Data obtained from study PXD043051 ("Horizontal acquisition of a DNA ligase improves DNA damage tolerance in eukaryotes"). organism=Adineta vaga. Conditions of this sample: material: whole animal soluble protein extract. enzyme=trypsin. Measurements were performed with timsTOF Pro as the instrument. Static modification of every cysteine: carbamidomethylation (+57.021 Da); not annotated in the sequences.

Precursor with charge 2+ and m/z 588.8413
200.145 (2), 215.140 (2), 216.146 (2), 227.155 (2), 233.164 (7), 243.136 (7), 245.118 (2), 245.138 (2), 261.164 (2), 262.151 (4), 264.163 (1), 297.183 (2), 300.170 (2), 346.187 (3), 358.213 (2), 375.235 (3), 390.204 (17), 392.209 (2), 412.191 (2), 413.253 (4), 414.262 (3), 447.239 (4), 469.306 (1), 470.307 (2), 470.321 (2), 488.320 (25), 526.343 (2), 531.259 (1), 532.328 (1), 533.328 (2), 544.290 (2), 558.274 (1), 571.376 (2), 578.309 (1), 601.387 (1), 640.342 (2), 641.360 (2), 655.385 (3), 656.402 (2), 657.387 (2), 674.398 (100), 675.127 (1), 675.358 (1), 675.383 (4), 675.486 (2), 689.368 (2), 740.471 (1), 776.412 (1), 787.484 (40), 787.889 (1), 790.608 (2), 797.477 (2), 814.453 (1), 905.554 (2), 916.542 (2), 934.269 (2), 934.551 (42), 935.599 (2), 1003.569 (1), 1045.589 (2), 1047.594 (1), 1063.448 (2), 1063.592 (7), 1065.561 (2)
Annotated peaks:
674.398,y_5
934.551,y_7
787.484,y_6
488.320,y_4
390.204,b_3
1063.592,y_8
243.136,b_2
413.253,internal-IWL
447.239,internal-FIW
262.151,y_2
375.235,y_3
689.368,b_5
470.307,y_4-H2O
358.213,y_3-NH3
916.542,y_7-H2O
300.170,internal-IW
215.140,a_2
1045.589,y_8-H2O
Peptide matches:
- LEFIWLLSR (confidence 50%)
- IEFIWLLSR (confidence 50%)
These differ only by I and L, which have the same mass.
Measured neutral mass: 1175.668 Da